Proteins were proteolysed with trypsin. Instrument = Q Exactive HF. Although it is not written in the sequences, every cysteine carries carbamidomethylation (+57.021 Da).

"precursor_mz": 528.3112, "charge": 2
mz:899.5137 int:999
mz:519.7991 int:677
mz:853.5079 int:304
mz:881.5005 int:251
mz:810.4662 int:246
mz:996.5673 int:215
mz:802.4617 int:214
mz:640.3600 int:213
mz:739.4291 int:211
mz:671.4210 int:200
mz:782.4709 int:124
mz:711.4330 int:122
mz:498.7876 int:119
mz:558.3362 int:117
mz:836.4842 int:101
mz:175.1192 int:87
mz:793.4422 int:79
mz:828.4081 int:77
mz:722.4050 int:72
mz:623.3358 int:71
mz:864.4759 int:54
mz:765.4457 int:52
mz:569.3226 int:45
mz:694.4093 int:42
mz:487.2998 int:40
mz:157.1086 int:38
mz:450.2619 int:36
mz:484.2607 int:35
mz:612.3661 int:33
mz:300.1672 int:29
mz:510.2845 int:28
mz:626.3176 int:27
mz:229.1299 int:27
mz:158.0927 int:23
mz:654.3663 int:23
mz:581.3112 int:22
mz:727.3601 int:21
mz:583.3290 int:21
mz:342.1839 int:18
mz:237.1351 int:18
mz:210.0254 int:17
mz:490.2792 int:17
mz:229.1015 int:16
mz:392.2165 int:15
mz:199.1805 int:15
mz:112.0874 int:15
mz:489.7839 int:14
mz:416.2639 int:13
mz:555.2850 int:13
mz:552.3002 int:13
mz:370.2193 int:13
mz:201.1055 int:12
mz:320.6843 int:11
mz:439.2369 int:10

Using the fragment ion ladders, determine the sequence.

Precursor: m/z 528.3112; charge: 2+; neutral mass: 1054.608 Da.

Reading from the C-terminal end, the y series starts at water plus a proton (19.018):
y1 175.1192: +156.1014 = R
y? 416.2639: +241.1447 = a gap consistent with L/I + Q
y? 487.2998: +71.0359 = A
y? 558.3362: +71.0364 = A
y? 671.4210: +113.0848 = L/I
y? 802.4617: +131.0407 = M
y? 899.5137: +97.0520 = P
Delta mass, final y ion to intact peptide (MH+): 156.10 = R

b ladder as read from the N-terminus, with a proton (1.007) as the base:
b? 569.3226: +568.3153 = residues left unassigned
b? 640.3600: +71.0374 = A
b? 739.4291: +99.0691 = V
b? 810.4662: +71.0371 = A
b? 881.5005: +71.0343 = A
From: last b ion; to: whole peptide (MH+ - H2O); difference: 156.10 = R

Sequence matched: RPMLAAVAAR (theoretical mass 1054.607 Da). Telling L from I takes more than these masses.

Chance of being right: 0.99
Fragment assignments: y9 (899.5137); parent-17(2+) (519.7991); a9 (853.5079); b9 (881.5005); b8 (810.4662); y8 (802.4617); b6 (640.3600); b7 (739.4291); y7 (671.4210); a8 (782.4709); a7 (711.4330); y6 (558.3362); y1 (175.1192); b8-17 (793.4422); b7-17 (722.4050); b6-17 (623.3358); b9-17 (864.4759); b5 (569.3226); y5 (487.2998); y1-18 (157.1086); y9(2+) (450.2619); PMLAA internal (484.2607); a6 (612.3661); y3-17 (300.1672); y2-17 (229.1299); y1-17 (158.0927); PMLAAV internal (583.3290); PML internal (342.1839); b2-17 (237.1351); PM internal (229.1015); imm(R-17) (112.0874); y4 (416.2639); b5-17 (552.3002); b7(2+) (370.2193); PM-28 internal (201.1055); b6(2+) (320.6843)
Likely co-fragmented peptide: ILTTAYTGSK (2+, m/z 527.79): y4 (392.2165); y6 (626.3176); y7 (727.3601); y8 (828.4081)